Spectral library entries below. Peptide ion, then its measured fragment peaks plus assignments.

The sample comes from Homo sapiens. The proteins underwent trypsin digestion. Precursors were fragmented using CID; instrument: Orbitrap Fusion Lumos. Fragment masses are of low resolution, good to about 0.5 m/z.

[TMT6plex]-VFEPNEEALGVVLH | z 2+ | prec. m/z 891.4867
* 1628.0 <1000>
* 658.8 <972>
* 1514.9 <633>
* 573.7 <581>
* 1415.8 <453>
* 538.1 <378>
* 630.2 <375>
* 605.4 <371> = b3
* 708.3 <349> = y7
* 742.2 <292>
* 1259.8 <255>
* 1146.6 <246>
* 564.6 <207>
* 883.1 <201>
* 1178.7 <200>
* 856.9 <187>
* 1316.8 <175>
* 1145.7 <166> = b8
* 1414.9 <163> = b11
* 1075.7 <160>
* 606.4 <158> = b3 iso1
* 621.3 <152>
* 1514.0 <134> = b12
* 1074.6 <129> = b7
* 758.0 <124>
* 1626.9 <122> = b13
* 1258.8 <113> = b9
* 1454.8 <107>
* 524.4 <105> = y5
* 921.6 <103>
* 726.2 <95>
* 368.2 <91> = y3
* 473.4 <89>
* 816.6 <89> = b5
* 1177.7 <86> = y11
* 801.9 <85>
* 862.6 <83>
* 529.3 <82>
* 945.6 <81> = b6
* 269.2 <80> = y2
* 946.6 <79>
* 1307.8 <79>
* 1315.7 <77> = b10
* 861.5 <73>
* 1629.0 <70>
* 922.6 <66>
* 329.2 <65> = b1
* 1128.6 <63> = b8-NH3
* 369.3 <62>
* 1425.9 <61>
* 1624.8 <59>
* 863.6 <56>
* 376.3 <52>
* 860.1 <52>
* 637.5 <52> = y6
* 874.0 <52>
* 476.3 <51> = b2
* 817.5 <50> = b5 iso1
* 920.6 <49>
* 869.0 <49>
* 1387.8 <48>
* 715.5 <47>
* 865.9 <46>
* 1068.7 <45>
Confidence: near certain, 99%